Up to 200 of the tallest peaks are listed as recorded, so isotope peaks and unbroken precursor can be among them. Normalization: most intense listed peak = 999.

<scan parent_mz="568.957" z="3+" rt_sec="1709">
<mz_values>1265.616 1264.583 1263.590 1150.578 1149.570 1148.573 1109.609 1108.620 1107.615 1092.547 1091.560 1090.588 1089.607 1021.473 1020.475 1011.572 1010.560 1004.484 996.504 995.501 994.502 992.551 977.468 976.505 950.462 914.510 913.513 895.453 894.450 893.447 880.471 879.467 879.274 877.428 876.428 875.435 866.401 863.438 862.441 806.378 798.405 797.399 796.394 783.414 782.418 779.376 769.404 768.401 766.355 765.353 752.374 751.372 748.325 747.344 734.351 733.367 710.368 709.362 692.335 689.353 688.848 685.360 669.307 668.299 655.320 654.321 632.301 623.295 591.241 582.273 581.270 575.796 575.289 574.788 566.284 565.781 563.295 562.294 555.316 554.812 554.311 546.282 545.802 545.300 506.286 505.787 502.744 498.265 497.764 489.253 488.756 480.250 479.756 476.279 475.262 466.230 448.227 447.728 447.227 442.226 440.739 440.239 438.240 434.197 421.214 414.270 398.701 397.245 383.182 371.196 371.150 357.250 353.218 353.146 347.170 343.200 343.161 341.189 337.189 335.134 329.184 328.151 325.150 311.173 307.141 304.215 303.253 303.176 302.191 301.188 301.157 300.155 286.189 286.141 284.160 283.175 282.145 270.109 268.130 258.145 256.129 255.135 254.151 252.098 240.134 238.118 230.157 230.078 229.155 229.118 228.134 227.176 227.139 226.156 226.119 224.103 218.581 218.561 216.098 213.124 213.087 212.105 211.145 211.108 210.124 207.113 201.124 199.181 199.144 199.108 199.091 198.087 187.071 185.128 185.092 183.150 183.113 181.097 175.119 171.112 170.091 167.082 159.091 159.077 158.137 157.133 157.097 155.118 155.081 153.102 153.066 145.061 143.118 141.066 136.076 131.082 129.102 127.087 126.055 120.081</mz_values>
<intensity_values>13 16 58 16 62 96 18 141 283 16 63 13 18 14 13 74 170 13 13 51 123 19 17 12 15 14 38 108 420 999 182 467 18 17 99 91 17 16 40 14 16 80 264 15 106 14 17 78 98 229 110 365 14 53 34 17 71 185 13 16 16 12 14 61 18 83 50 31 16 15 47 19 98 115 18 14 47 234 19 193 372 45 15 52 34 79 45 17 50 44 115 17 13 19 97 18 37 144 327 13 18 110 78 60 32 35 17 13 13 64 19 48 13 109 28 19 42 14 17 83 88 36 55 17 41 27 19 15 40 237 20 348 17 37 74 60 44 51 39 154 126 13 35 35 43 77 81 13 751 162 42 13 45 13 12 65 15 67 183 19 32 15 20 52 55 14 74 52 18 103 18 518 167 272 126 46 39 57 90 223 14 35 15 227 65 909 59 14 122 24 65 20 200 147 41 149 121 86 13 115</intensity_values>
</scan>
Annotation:
F immonium: 120.081
y1-H2O: 129.102
a2: 131.082
b2-H2O: 141.066
b2: 159.077
b3-H2O: 198.087
b3-H2O iso1: 199.091
b3: 216.098
GPT-H2O internal: 238.118
SGL-H2O internal: 240.134
GPT internal: 256.129
SGL internal: 258.145
DGP internal: 270.109
LDG internal: 286.141
y2-NH3: 286.189
a4: 301.188
a4 iso1: 302.191
b4-H2O: 311.173
b4: 329.184
y7²⁺: 398.701
y8²⁺: 447.227
y8²⁺ iso1: 447.728
y8²⁺ iso2: 448.227
y4: 475.262
y10²⁺: 546.282
y5: 562.294
y5 iso1: 563.295
y11-H2O²⁺: 565.781
y11-H2O²⁺ iso1: 566.284
y11²⁺: 574.788
y11²⁺ iso1: 575.289
y11²⁺ iso2: 575.796
PSFSGD internal: 591.241
y12-H2O²⁺: 623.295
y12²⁺: 632.301
y13²⁺: 688.848
y13²⁺ iso1: 689.353
y6-NH3: 692.335
y6: 709.362
y6 iso1: 710.368
y7: 796.394
y7 iso1: 797.399
y7 iso2: 798.405
y8-H2O: 875.435
y8-NH3: 876.428
y8-NH3 iso1: 877.428
y8: 893.447
y8 iso1: 894.450
y8 iso2: 895.453
y9-NH3: 977.468
y9: 994.502
y9 iso1: 995.501
y9 iso2: 996.504
y11: 1148.573
y11 iso1: 1149.570
y11 iso2: 1150.578
y12: 1263.590
y12 iso1: 1264.583
ID: ASGLLDGPTPSFSGDRK
Est. probability: 99%
Molecular formula: C73H117N21O26; Matched intensity: 39%; Bond coverage: 12 of 16; Protein match: 6-phosphogluconate dehydrogenase, decarboxylating (AA0117_g11404, A0A177D5X7)

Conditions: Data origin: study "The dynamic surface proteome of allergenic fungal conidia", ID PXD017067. The sample: organism: Alternaria alternata; material: resting conidia. For digestion, trypsin was used. The measurements were made on Q Exactive.